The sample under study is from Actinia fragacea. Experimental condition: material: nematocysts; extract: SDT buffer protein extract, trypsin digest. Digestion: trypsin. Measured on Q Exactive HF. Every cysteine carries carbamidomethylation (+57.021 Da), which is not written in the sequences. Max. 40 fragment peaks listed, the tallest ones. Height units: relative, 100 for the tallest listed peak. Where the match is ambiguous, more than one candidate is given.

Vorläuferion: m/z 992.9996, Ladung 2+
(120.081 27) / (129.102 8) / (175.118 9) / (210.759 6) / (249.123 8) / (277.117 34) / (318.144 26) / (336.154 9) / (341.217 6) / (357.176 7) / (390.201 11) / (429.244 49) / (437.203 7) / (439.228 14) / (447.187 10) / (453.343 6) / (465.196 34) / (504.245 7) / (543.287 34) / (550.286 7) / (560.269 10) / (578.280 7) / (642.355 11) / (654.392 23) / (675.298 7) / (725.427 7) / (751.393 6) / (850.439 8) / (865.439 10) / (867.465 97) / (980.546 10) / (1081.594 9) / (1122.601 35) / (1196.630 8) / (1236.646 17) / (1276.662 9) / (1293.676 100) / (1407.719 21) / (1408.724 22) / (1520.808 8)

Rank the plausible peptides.
STFELNPDTLPQVNPNAK [0.99]

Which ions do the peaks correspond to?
{"y12": 1293.68, "y8": 867.47, "y4": 429.24, "b4": 465.20, "y5": 543.29, "internal-FE": 277.12, "Imm-F": 120.08, "b3-H2O": 318.14, "y13 M+1": 1408.72, "y13": 1407.72, "internal-PQVN": 439.23, "y6": 642.36, "internal-FEL": 390.20, "b4-H2O": 447.19, "b5-H2O": 560.27, "y9": 980.55, "b3": 336.15, "y10": 1081.59, "y14": 1520.81, "y11": 1196.63, "y8-NH3": 850.44, "y1-H2O": 129.10, "internal-TF": 249.12, "internal-FELN": 504.25, "a4": 437.20, "internal-ELN": 357.18, "b5": 578.28, "b6-NH3": 675.30, "a5": 550.29}

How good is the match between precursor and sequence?
The error is -2.8 ppm, given a calculated m/z of 993.0024.

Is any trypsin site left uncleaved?
None were missed.